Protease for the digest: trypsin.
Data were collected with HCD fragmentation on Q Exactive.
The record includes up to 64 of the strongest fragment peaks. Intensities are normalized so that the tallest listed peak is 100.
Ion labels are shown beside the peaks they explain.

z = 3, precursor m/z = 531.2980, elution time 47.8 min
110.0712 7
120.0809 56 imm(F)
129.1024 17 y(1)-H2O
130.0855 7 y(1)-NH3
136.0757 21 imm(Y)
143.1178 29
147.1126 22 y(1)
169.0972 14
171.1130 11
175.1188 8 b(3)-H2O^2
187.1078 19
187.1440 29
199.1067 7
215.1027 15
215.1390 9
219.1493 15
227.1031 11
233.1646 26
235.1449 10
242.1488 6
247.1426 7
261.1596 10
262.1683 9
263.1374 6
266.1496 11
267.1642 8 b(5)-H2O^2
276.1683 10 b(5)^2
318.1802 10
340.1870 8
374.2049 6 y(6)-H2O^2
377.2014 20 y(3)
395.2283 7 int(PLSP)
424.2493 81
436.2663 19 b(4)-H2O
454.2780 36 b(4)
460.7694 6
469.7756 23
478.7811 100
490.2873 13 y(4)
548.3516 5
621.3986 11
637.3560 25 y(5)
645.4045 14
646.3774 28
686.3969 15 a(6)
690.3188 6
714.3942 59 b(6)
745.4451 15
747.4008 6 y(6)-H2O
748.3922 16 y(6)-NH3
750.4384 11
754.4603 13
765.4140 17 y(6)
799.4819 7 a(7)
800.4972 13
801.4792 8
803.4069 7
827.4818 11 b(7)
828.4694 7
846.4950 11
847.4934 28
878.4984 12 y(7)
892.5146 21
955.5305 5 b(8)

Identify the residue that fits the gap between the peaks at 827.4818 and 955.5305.
They sit 128.0487 apart, and that matches glutamine (Q) (residue mass 128.0586).

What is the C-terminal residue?
K = lysine.

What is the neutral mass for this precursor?
In daltons, 1590.872, from (m/z − 1.00728) × 3.

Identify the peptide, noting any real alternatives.
* RPLSPYLQFITEK (confident, 99%)

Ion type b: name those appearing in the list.
b4, b5, b6, b7 and b8.